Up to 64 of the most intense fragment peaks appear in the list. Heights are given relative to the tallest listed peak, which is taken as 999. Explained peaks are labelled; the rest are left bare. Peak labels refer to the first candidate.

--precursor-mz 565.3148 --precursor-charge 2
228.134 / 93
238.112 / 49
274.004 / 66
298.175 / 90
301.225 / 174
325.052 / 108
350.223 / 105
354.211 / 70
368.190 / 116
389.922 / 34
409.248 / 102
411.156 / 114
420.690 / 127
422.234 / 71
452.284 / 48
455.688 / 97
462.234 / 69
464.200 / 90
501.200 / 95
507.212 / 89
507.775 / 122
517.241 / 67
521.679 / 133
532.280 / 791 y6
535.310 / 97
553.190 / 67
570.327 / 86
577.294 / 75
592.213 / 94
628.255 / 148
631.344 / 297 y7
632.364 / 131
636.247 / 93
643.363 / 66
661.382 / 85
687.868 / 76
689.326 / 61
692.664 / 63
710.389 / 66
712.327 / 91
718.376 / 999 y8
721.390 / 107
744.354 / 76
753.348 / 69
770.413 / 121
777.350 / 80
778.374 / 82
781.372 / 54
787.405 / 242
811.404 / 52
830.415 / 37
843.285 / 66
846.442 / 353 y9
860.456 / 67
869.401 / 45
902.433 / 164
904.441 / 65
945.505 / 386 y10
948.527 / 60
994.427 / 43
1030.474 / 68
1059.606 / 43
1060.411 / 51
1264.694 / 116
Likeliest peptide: AIVQSVGVSGGR 90%
Mods: none
Formula: C47H84N16O16
Theoretical neutral mass: 1128.6251 Da
Explained intensity: 35%
Bonds covered: 5 of 11
Observed mass: 1128.615 Da

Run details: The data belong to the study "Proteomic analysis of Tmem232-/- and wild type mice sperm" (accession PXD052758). Material from Mus musculus was analysed. Sample details: material: sperm from caudal epididymis; time: 8 weeks old; multiplexed genotypes: Tmem232 knockout and wild type. Digestion was done with trypsin. Data were collected on timsTOF Pro. Processing: isotope clusters collapsed and converted to charge 1; other peaks left as measured.